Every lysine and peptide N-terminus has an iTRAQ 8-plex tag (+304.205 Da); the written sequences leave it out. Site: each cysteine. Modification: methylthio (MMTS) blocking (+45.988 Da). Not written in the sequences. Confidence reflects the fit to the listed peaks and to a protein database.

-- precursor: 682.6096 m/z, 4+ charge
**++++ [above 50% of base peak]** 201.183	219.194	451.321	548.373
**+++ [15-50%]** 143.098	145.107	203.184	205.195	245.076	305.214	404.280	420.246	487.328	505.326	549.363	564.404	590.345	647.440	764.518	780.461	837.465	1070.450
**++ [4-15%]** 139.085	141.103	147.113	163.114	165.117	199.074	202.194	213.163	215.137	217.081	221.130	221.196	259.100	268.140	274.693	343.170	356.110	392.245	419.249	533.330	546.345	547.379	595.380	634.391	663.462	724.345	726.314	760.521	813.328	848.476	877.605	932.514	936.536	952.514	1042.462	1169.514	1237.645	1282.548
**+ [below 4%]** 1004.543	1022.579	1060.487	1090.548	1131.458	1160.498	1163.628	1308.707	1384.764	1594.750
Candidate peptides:
1. VTFQGVGDEEDEDEIIVPK	very strong, 99%
Formula: C106[13C]14H191N27[15N]2O42; Cleavages seen: 10 of 18; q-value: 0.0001; Protein match: CD2 antigen cytoplasmic tail-binding protein 2 (CD2BP2, O95400); Neutral mass: 2726.409 Da
Assignments: 274.693 -> y2^2, 305.214 -> intact tag, 404.280 -> b1, 451.321 -> y1, 505.326 -> b2, 548.373 -> y2, 634.391 -> b3-H2O, 647.440 -> y3, 760.521 -> y4, 780.461 -> b4, 837.465 -> b5, 936.536 -> b6, 1237.645 -> b9

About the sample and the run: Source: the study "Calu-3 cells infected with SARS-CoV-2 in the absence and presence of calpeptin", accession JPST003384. The sample under study is from Homo sapiens. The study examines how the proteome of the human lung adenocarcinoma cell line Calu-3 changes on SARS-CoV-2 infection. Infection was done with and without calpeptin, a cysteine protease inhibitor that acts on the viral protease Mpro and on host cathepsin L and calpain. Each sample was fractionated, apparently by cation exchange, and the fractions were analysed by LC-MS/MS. The sample: strain: Calu-3; material: cells. Proteins were cut into peptides with trypsin. Data acquired on TripleTOF 5600.